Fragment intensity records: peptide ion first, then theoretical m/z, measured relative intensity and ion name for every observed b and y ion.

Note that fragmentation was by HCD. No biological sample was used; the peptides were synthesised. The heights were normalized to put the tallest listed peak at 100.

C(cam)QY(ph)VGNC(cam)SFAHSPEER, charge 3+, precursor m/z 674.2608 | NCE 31
175.119 = 21 [y1]
289.096 = 41 [b2]
304.162 = 28 [y2]
377.678 = 11 [y6^2]
413.196 = 5 [y7^2]
486.730 = 5 [y8^2]
530.257 = 51 [y4]
532.126 = 32 [b3]
610.262 = 17 [y10^2]
617.289 = 55 [y5]
631.195 = 11 [b4]
667.283 = 17 [y11^2]
695.794 = 100 [y12^2]
745.328 = 58 [y13^2]
754.348 = 50 [y6]
825.385 = 36 [y7]
866.843 = 56 [y14^2]
972.453 = 15 [y8]
1059.485 = 13 [y9]

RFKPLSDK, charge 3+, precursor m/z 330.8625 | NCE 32
147.113 = 57 [y1]
216.640 = 2 [b3^2]
262.140 = 37 [y2]
265.166 = 25 [b4^2]
280.158 = 18 [y5^2]
304.177 = 56 [b2]
321.708 = 6 [b5^2]
349.172 = 87 [y3]
365.224 = 4 [b6^2]
422.737 = 4 [b7^2]
432.272 = 100 [b3]
462.256 = 47 [y4]
559.309 = 21 [y5]
642.409 = 5 [b5]

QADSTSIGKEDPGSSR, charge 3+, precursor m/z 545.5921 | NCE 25
200.103 = 9 [b2]
252.132 = 38 [y5^2]
309.646 = 5 [y6^2]
349.183 = 2 [y3]
406.204 = 13 [y4]
438.215 = 8 [y8^2]
466.725 = 55 [y9^2]
503.257 = 100 [y5]
523.267 = 30 [y10^2]
566.783 = 74 [y11^2]
617.307 = 38 [y12^2]
618.284 = 12 [y6]
660.823 = 21 [y13^2]
718.337 = 56 [y14^2]
747.327 = 12 [y7]
753.855 = 20 [y15^2]
875.422 = 1 [y8]
932.443 = 5 [y9]

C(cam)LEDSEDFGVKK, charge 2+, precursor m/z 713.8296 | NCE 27
147.113 = 10 [y1]
274.122 = 60 [b2]
275.208 = 21 [y2]
374.276 = 2 [y3]
403.165 = 33 [b3]
431.298 = 11 [y4]
512.751 = 2 [y9^2]
518.192 = 17 [b4]
577.272 = 9 [y10^2]
578.366 = 31 [y5]
605.224 = 4 [b5]
633.814 = 8 [y11^2]
693.393 = 12 [y6]
734.266 = 3 [b6]
822.436 = 11 [y7]
849.293 = 11 [b7]
909.468 = 36 [y8]
996.362 = 2 [b8]
1024.495 = 56 [y9]
1053.383 = 3 [b9]
1152.451 = 5 [b10]
1153.537 = 100 [y10]
1266.621 = 7 [y11]
1280.546 = 1 [b11]

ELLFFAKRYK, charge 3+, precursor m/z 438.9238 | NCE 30
147.113 = 10 [y1]
243.134 = 6 [b2]
297.690 = 2 [y4^2]
310.176 = 2 [y2]
333.208 = 11 [y5^2]
406.742 = 59 [y6^2]
466.277 = 6 [y3]
480.277 = 100 [y7^2]
536.819 = 58 [y8^2]
584.829 = 1 [b9^2]
593.361 = 4 [y9^2]
594.372 = 14 [y4]
665.409 = 33 [y5]
812.478 = 22 [y6]
959.546 = 2 [y7]

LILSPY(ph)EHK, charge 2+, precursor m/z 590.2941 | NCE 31
147.113 = 3 [y1]
227.175 = 87 [b2]
284.172 = 13 [y2]
340.259 = 9 [b3]
377.152 = 38 [y5^2]
413.214 = 4 [y3]
420.668 = 17 [y6^2]
427.292 = 4 [b4]
477.210 = 8 [y7^2]
533.752 = 2 [y8^2]
656.244 = 6 [y4]
753.297 = 88 [y5]
840.329 = 86 [y6]
953.413 = 100 [y7]
1066.497 = 4 [y8]

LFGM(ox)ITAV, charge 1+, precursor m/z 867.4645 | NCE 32
189.123 = 3 [y2]
261.160 = 12 [b2]
318.181 = 66 [b3]
403.255 = 4 [y4]
465.217 = 100 [b4]
578.301 = 11 [b5]
607.312 = 2 [y6]
679.348 = 6 [b6]
750.385 = 7 [b7]
754.380 = 1 [y7]